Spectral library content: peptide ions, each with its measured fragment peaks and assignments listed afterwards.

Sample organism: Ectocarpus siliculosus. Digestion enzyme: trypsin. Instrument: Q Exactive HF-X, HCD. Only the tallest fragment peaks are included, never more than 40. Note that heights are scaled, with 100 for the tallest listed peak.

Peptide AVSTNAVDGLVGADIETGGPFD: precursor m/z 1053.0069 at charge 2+
```
152.057, 18.4
155.082, 15.1 "int(GP)"
171.113, 9.2 "b2"
212.103, 19.4 "int(GGP)"
214.973, 60.2
216.100, 9.2
217.134, 35.5 "int(PF-CO)"
245.129, 25.8 "int(PF)"
281.114, 20.4 "y2"
302.150, 11.0 "int(GPF)"
302.283, 17.2
331.175, 10.3
359.174, 8.8
378.165, 100.0 "y3"
435.186, 39.2 "y4"
456.243, 9.1
460.217, 10.5
490.240, 9.7
492.206, 31.3 "y5"
544.269, 24.3 "b6"
571.252, 10.3
575.240, 8.6 "y6-H2O"
593.251, 60.0 "y6"
594.262, 10.2
643.333, 17.8 "b7"
722.302, 21.4 "y7"
740.358, 15.5 "b8-H2O"
829.412, 12.8
839.421, 9.2
857.427, 14.9
910.445, 9.5 "b10-H2O"
928.456, 20.5 "b10"
929.475, 8.7
940.472, 12.0
953.811, 10.8
1022.461, 23.8
1027.549, 11.6 "b11"
1036.521, 9.8
1078.457, 29.8 "y11"
1500.631, 9.3
```
Est. probability: 0.99

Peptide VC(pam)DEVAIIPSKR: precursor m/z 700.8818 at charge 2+
```
102.055, 11.5 "E immonium"
120.081, 10.9
123.117, 13.4
129.102, 19.8
136.076, 13.4
147.059, 10.7
162.058, 61.0
175.119, 28.6 "y1"
202.108, 57.4
216.123, 35.2
246.127, 37.4 "a2"
274.122, 44.7 "b2"
284.126, 13.6
284.185, 28.2
290.081, 17.2 "int(C(pam)D)"
298.201, 19.7
299.204, 19.9
389.148, 21.7 "b3"
419.123, 20.8 "int(C(pam)DE)"
485.286, 18.6
486.289, 44.0
487.299, 86.4 "y4"
490.195, 9.4 "a4"
500.304, 10.8
518.192, 41.1 "b4"
589.234, 12.1
600.383, 49.5 "y5"
651.346, 16.7 "y11^2"
676.287, 14.5
688.296, 10.9 "b6"
713.467, 38.9 "y6"
784.504, 100.0 "y7"
860.905, 12.9
883.574, 31.7 "y8"
904.494, 9.9
909.434, 17.4
918.416, 13.4
941.429, 9.8
1012.617, 19.6 "y9"
1127.643, 55.0 "y10"
```
Est. probability: 0.90

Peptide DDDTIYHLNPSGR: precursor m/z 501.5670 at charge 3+
```
110.072, 19.1 "H immonium"
120.081, 24.0
123.117, 10.7
129.103, 17.2
136.076, 50.8 "Y immonium"
175.119, 28.0 "y1"
185.056, 32.6
202.108, 18.0
203.066, 20.1 "a2"
223.108, 72.6
231.061, 21.0 "b2"
233.129, 18.8
249.160, 18.5
251.103, 32.7
301.130, 10.9
369.188, 25.2
374.251, 100.0
390.709, 20.6 "y7^2"
416.225, 22.4 "y4"
472.242, 15.4 "y8^2"
487.758, 19.3
488.278, 11.8
516.256, 27.1
530.268, 19.5 "y5"
533.283, 12.8
536.283, 47.4
564.798, 18.5
585.278, 21.5
614.334, 24.6
643.353, 26.4 "y6"
651.346, 20.6
652.350, 38.3
676.287, 29.7
698.314, 19.7
714.388, 12.4
750.414, 15.0
751.418, 44.3
761.377, 11.7
780.409, 12.9 "y7"
789.368, 14.7
```
Est. probability: 0.99